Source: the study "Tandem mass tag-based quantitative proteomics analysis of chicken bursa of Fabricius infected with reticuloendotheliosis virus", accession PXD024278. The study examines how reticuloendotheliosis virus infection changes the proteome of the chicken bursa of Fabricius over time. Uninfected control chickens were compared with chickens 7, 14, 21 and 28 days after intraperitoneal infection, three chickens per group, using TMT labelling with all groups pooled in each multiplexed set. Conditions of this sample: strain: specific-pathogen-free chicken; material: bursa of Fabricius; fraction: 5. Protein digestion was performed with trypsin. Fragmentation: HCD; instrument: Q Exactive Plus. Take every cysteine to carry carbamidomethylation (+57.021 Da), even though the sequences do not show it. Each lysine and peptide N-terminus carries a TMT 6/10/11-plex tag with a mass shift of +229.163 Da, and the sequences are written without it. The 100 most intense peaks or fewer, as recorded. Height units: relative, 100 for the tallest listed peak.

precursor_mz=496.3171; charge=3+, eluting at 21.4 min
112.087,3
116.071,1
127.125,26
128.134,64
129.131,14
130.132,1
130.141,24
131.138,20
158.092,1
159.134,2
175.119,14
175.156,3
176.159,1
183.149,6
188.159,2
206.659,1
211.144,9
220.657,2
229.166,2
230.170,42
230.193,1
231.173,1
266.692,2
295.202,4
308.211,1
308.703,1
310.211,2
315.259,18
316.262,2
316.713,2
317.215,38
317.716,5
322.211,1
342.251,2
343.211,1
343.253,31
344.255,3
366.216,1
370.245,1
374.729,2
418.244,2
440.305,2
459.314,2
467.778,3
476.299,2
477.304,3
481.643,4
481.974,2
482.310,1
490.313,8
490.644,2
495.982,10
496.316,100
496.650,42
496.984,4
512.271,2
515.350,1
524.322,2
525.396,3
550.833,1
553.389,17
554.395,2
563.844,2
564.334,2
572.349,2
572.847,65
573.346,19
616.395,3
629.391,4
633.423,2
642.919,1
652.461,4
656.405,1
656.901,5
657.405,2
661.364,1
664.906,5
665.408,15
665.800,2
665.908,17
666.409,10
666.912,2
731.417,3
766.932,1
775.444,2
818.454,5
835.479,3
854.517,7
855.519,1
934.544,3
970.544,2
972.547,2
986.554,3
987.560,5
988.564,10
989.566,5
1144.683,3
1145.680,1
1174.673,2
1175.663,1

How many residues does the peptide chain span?
The peptide has 9 residues.

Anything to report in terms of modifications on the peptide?
No, there is none to report.

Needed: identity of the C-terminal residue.
Arginine (R)

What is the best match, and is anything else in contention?
1) IPLVSDTKR	firm

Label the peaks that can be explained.
112.087 imm R-NH3; 127.125 tag reporter; 128.134 tag reporter; 129.131 tag reporter; 130.132 tag reporter; 130.141 tag reporter; 131.138 tag reporter; 158.092 y1-NH3+; 175.119 y1+; 183.149 int(PL-CO); 211.144 int(PL); 230.170 tag ion; 231.173 tag ion iso1; 266.692 y2++; 308.211 y3-H2O++; 308.703 y3-NH3++; 310.211 int(PLV); 315.259 a1+; 316.262 a1+ iso1; 317.215 y3++; 317.716 y3++ iso1; 343.253 b1+; 344.255 b1+ iso1; 366.216 y4-NH3++; 374.729 y4++; 418.244 y5++; 440.305 b2+; 459.314 int(TK); 467.778 y6++; 490.313 precursor-H2O+++; 490.644 precursor-H2O+++ iso1; 496.316 precursor+++; 496.650 precursor+++ iso1; 496.984 precursor+++ iso2; 512.271 int(PLVSD); 515.350 y2-NH3+; 524.322 y7++; 525.396 a3+; 553.389 b3+; 554.395 b3+ iso1; 563.844 y8-H2O++; 564.334 y8-NH3++; 572.847 y8++; 573.346 y8++ iso1; 616.395 y3-NH3+; 633.423 y3+; 652.461 b4+; 731.417 y4-NH3+; 818.454 y5-NH3+; 835.479 y5+; 854.517 b6+; 855.519 b6+ iso1; 934.544 y6+; 1144.683 y8+; 1145.680 y8+ iso1